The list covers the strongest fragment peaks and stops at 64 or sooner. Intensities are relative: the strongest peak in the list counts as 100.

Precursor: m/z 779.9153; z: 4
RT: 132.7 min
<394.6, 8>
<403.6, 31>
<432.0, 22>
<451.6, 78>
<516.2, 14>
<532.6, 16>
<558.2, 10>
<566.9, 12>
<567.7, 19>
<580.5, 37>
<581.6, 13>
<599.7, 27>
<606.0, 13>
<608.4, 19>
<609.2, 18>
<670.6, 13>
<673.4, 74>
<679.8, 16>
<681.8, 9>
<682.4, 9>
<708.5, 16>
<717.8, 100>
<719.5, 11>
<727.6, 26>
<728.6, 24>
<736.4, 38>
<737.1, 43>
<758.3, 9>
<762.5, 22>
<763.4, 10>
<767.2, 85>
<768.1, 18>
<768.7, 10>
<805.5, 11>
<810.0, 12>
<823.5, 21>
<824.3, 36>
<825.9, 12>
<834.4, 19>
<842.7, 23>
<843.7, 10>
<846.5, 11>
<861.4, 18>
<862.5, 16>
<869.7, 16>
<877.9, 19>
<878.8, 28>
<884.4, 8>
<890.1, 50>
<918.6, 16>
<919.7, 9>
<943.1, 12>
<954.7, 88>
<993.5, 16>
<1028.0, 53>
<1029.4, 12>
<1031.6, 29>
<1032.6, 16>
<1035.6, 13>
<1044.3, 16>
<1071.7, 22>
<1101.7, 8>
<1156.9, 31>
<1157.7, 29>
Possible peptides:
#1 [TMTpro]-QLGEEGITTEAVLNFFSNGPQEK[TMTpro] | almost certain
Modified residues: a TMTpro tag on the N-terminus and a TMTpro tag on K23
Error: -0.1 ppm
Explained intensity: 41%
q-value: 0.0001
Species: Mus musculus
Precursor neutral mass: 3115.632 Da
Matched peaks: y4++ = 403.6, y1 = 451.6, y7++ = 532.6, y2 = 580.5, y2 M+1 = 581.6, y3 = 708.5, b11++ = 717.8, y10++ = 736.4, b12++ = 767.2, y4 = 805.5, b13++ = 823.5, y12++ = 842.7, b5 = 861.4, b6 = 918.6, b6 M+1 = 919.7, b16++ = 1028.0, b7 = 1031.6, b7 M+1 = 1032.6, b19++ = 1156.9

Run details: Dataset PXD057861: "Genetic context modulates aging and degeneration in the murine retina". Sample origin: Mus musculus. Sample details: material: retina; mixed conditions: nine mouse strains at 4, 12 and 18 months, both sexes, plus pooled carrier channel. Digestion protease: trypsin. Data were collected with CID fragmentation on Orbitrap Eclipse. Expect fragment mass errors of up to 0.5 m/z.